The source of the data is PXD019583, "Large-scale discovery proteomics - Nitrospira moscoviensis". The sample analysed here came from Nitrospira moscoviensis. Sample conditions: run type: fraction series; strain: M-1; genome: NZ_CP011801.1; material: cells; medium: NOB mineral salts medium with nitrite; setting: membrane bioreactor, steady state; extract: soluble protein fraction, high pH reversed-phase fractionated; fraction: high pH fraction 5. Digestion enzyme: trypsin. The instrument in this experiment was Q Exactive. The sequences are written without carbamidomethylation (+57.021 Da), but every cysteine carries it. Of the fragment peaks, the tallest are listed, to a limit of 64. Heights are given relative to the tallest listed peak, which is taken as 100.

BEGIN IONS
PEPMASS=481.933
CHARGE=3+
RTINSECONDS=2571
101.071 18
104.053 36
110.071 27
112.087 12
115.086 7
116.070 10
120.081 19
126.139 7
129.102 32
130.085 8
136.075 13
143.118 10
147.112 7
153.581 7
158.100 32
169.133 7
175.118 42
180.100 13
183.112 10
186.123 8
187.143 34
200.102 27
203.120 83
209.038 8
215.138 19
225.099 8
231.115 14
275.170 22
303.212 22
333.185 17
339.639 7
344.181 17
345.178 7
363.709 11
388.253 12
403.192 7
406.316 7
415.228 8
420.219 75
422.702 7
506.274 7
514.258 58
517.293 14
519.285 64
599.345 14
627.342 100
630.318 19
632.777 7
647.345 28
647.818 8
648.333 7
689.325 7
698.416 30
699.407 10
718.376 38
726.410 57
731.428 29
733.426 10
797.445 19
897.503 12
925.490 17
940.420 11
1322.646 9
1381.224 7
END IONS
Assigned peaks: immonium Q (101.071); immonium R-NH3 (112.087); b2-NH3++ (120.081); y1 (175.118); int. AQ (200.102); y3 (333.185); b6++ (363.709); y4-NH3 (403.192); y4 (420.219); b4 (514.258); y5 (519.285); a5 (599.345); b5 (627.342); y6-NH3 (630.318); y6 (647.345); a6 (698.416); y7 (718.376); b6 (726.410); b7 (797.445)
Ranked matches:
- RVEELVAQVSGTR, 0.99
Intensity explained: 50%
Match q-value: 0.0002
From protein: Pup--protein ligase (pafA, A0A0K2GG80)
Residues: 443-455
Organism: Nitrospira moscoviensis
Measured neutral mass: 1442.777 Da